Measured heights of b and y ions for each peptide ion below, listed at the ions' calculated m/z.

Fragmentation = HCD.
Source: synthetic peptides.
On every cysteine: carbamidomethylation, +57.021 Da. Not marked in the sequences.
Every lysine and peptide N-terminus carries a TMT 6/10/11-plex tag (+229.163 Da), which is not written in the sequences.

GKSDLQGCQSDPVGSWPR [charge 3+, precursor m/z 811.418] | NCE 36
175.119 6 y1
272.172 10 y2
287.192 1 b1
322.728 2 b2^2+
366.244 2 b3^2+
399.716 1 y7^2+
423.758 60 b4^2+
458.251 3 y3
480.300 8 b5^2+
544.329 22 b6^2+
545.283 2 y4
572.840 8 b7^2+
602.305 11 y5
652.855 10 b8^2+
701.373 3 y6
716.885 9 b9^2+
760.401 6 b10^2+
798.426 100 y7
817.914 58 b11^2+
846.509 10 b4
866.440 2 b12^2+
913.453 5 y8
915.975 3 b13^2+
944.485 1 b14^2+
959.593 4 b5
988.001 2 b15^2+
1000.485 9 y9
1087.651 5 b6
1128.543 6 y10
1129.567 7 b17^2+
1144.673 3 b7
1288.574 3 y11
1304.703 1 b8
1345.595 10 y12
1473.654 2 y13
1586.738 6 y14
1634.821 2 b11

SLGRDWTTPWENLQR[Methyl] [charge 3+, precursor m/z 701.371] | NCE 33
189.135 90 y1
317.202 14 b1
322.208 15 b4^2+
379.722 100 b5^2+
430.225 4 y6^2+
430.277 12 y3
472.761 7 b6^2+
478.751 57 y7^2+
523.285 22 b7^2+
529.275 13 y8^2+
544.320 31 y4
573.809 63 b8^2+
622.335 6 b9^2+
673.363 23 y5
715.375 31 b10^2+
758.436 6 b5
779.896 55 b11^2+
836.918 61 b12^2+
859.442 19 y6
893.455 42 y14^2+
956.495 79 y7
957.489 66 b14^2+
1045.563 6 b7
1057.542 16 y8
1146.610 5 b8
1158.590 5 y9
1344.670 14 y10

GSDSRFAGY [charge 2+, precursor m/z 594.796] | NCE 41
182.081 26 y1
239.103 22 y2
287.192 8 b1
310.140 3 y3
366.696 21 b5^2+
374.224 9 b2
440.230 2 b6^2+
457.208 3 y4
475.748 2 b7^2+
489.251 100 b3
504.259 3 b8^2+
576.283 20 b4
613.309 5 y5
700.341 95 y6
815.368 3 y7
902.400 3 y8

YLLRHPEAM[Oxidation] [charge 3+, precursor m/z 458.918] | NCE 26
166.053 31 y1
237.090 26 y2
388.255 19 b4^2+
393.234 2 b1
456.784 53 b5^2+
463.186 16 y4
505.311 5 b6^2+
506.318 4 b2
569.832 100 b7^2+
605.351 63 b8^2+
619.402 2 b3
775.503 9 b4
912.562 1 b5
982.514 1 y8

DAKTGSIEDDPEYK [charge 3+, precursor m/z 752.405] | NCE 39
345.197 21 b1
376.276 28 y1
383.221 7 y4^2+
387.250 6 b3^2+
416.234 6 b2
437.774 6 b4^2+
466.284 7 b5^2+
509.800 30 b6^2+
539.339 37 y2
566.342 13 b7^2+
630.864 14 b8^2+
668.382 12 y3
688.377 30 b9^2+
745.891 67 b10^2+
765.434 100 y4
773.492 3 b3
794.417 3 b11^2+
858.938 5 b12^2+
874.540 2 b4
880.461 9 y5
940.470 1 b13^2+
956.009 4 y13^2+
995.488 4 y6
1018.593 2 b6
1124.531 3 y7
1237.615 1 y8
1375.747 2 b9
1381.668 1 y10
1490.774 4 b10

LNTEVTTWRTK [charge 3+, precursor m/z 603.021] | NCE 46
343.254 27 b1
376.276 29 y1
410.256 3 y4^2+
457.297 30 b2
460.779 3 y5^2+
477.323 56 y2
558.345 41 b3
560.837 8 y7^2+
633.424 3 y3
675.883 4 y9^2+
687.387 100 b4
732.904 9 y10^2+
786.456 26 b5
819.504 4 y4
887.504 10 b6
920.552 7 y5
988.551 3 b7
1021.599 15 y6
1120.668 9 y7
1249.710 8 y8
1350.758 8 y9

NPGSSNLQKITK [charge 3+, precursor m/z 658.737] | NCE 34
344.213 90 b1
376.276 15 y1
474.336 10 y4^2+
477.323 25 y2
538.366 10 y5^2+
590.407 20 y3
594.908 5 y6^2+
692.901 20 b9^2+
695.445 5 y8^2+
738.961 10 y9^2+
749.443 15 b10^2+
767.472 10 y10^2+
786.394 10 b6
799.967 5 b11^2+
815.998 100 y11^2+
947.665 5 y4

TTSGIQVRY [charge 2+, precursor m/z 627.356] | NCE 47
182.081 2 y1
331.218 11 b1
338.182 6 y2
432.266 10 b2
437.251 3 y3
519.298 22 b3
565.309 3 y4
576.319 100 b4
678.393 1 y5
689.403 27 b5
735.415 2 y6
817.462 14 b6
822.447 4 y7
923.495 3 y8

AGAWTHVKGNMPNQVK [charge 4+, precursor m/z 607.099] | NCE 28
376.276 61 y1
407.753 50 y5^2+
427.230 28 b6^2+
437.264 22 b8^3+
473.273 6 y6^2+
475.344 44 y2
476.764 11 b7^2+
494.286 61 b10^3+
537.966 100 b11^3+
570.317 17 b12^3+
570.668 17 y11^3+
608.331 44 b13^3+
615.345 6 b4
651.017 50 b14^3+
684.040 17 b15^3+
716.393 11 b5
717.446 11 y4
737.434 22 y9^2+
740.925 17 b10^2+
786.968 11 y10^2+
806.445 39 b11^2+
814.498 28 y5

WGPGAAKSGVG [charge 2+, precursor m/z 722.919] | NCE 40
416.250 100 b1
473.271 68 b2
563.842 21 b7^2+
607.358 10 b8^2+
627.345 27 b4
635.869 18 b9^2+
676.419 43 y5
698.382 40 b5
747.456 39 y6
769.419 27 b6
818.493 13 y7
875.515 18 y8
972.568 64 y9
1029.589 84 y10
1270.731 8 b9

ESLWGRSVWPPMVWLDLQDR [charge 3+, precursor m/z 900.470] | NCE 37
175.119 69 y1
290.146 6 y2
359.213 20 b1
446.245 12 b2
479.769 22 b6^2+
523.285 12 b7^2+
531.289 100 y4
559.329 34 b3
572.819 25 b8^2+
646.315 12 y5
665.859 48 b9^2+
685.350 31 y11^2+
714.385 20 b10^2+
745.408 11 b4
759.400 14 y6
762.912 14 b11^2+
802.430 7 b5
828.432 27 b12^2+
877.966 39 b13^2+
945.479 30 y7
971.006 6 b14^2+
1045.563 9 b7
1085.061 19 b16^2+
1144.631 11 b8
1171.099 6 y19^2+
1272.641 41 y10
1330.711 11 b9
1369.693 26 y11

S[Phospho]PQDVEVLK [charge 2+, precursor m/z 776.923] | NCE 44
376.276 100 y1
397.169 34 b1
489.360 58 y2
588.428 28 y3
717.471 19 y4
737.307 9 b4
816.539 13 y5
931.566 6 y6
1156.677 5 y8

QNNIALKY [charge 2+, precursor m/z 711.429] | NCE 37
182.081 13 y1
358.229 49 b1
472.272 28 b2
539.339 50 y2
586.315 100 b3
620.893 32 b7^2+
652.423 47 y3
699.399 76 b4
723.460 68 y4
770.436 85 b5
836.544 17 y5
883.520 49 b6
950.587 18 y6
1064.630 28 y7